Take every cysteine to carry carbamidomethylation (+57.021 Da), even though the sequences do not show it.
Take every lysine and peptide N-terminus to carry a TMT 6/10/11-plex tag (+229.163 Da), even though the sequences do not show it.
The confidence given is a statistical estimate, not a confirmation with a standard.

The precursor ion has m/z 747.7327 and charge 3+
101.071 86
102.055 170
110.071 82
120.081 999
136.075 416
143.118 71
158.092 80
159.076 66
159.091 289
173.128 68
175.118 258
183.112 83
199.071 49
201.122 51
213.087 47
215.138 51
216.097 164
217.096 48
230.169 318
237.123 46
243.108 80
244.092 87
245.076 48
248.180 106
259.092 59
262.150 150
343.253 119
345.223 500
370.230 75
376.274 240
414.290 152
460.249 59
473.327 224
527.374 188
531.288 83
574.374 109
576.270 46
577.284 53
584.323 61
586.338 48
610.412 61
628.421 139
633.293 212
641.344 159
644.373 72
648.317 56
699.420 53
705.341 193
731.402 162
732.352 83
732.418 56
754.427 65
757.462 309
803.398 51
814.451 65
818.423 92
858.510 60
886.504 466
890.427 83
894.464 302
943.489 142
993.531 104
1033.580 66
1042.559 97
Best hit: IALTEEFSQVYSLADGIR (very strong, 99%)
Modifications: only the fixed ones; Theoretical neutral mass: 2240.1892 Da; Mass error: -5.7 ppm; Matched intensity: 63%; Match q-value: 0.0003; Protein match: Zinc finger ZZ-type and EF-hand domain-containing protein 1 (Zzef1, Q5SSH7); Location: 1365-1382; Organism: Mus musculus; Neutral mass: 2240.176 Da; Order taken from the database: S8-Q9, G16-I17
Annotation: 120.081 -> imm F; 345.223 -> y3; 886.504 -> b6; 136.075 -> imm Y; 230.169 -> tag ion; 757.462 -> b5; 894.464 -> y8; 175.118 -> y1; 527.374 -> b3; 102.055 -> imm E; 216.097 -> internal-SQ; 731.402 -> y7; 414.290 -> b2; 628.421 -> b4; 343.253 -> b1; 993.531 -> y9; 244.092 -> internal-ADG; 101.071 -> imm Q; 183.112 -> internal-SL-H2O; 531.288 -> y5; 158.092 -> y1-NH3; 644.373 -> y6; 173.128 -> internal-SL-CO; 1033.580 -> b7; 610.412 -> b4-H2O; 858.510 -> a6; 259.092 -> internal-EE; 460.249 -> y4; 201.122 -> internal-SL; 215.138 -> internal-LT

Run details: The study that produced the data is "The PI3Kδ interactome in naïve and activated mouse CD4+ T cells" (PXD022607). The sample material stems from Mus musculus. The protease used was trypsin. The instrument was Q Exactive Plus, and the fragmentation method was HCD.